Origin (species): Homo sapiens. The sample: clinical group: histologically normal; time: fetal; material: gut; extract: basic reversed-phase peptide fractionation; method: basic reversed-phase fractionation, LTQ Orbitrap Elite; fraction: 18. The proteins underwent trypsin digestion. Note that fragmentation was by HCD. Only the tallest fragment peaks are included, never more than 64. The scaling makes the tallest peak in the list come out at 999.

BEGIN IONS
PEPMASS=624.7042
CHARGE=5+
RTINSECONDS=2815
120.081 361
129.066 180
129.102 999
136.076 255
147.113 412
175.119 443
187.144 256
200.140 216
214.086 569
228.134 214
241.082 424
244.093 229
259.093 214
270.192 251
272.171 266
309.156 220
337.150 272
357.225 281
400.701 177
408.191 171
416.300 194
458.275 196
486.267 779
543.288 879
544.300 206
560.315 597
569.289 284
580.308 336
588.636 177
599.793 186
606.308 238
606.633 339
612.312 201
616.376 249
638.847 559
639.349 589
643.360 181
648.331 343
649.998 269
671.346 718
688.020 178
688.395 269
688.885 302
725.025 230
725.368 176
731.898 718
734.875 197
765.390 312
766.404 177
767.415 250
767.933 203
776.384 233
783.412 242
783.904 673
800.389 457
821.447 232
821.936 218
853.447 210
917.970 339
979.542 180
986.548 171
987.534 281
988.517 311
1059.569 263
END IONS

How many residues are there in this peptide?
Residues: 26.

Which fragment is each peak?
175.12 -> y1 +R; 416.30 -> y3 +KL; 616.38 -> y5 +AE; 988.52 -> y8 +QED; 731.90 -> y12^2; 569.29 -> y14^3 +NE; 612.31 -> y15^3 +E; 650.00 -> y16^3 +L; 688.02 -> y17^3 +N; 270.19 -> b2 +RL; 357.23 -> b3 +S; 486.27 -> b4 +E; 543.29 -> b5 +G; 671.35 -> b6 +Q; 800.39 -> b7 +E; 400.70 -> b7^2; 200.14 -> y3-NH3^2; 458.28 -> a4

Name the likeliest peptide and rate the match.
RLSEGQEEENLENEM(ox)KKAQEDAEKLR
Chance of being right: 99%

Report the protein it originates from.
Rab GTPase-binding effector protein 1 (RABEP1, Q15276), residues 160 to 185.

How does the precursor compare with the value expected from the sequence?
Theoretical m/z = 624.7040, thus error = +0.3 ppm.

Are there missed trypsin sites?
Missed cleavages: 4; C-terminal to R1, K16, K17 and K24.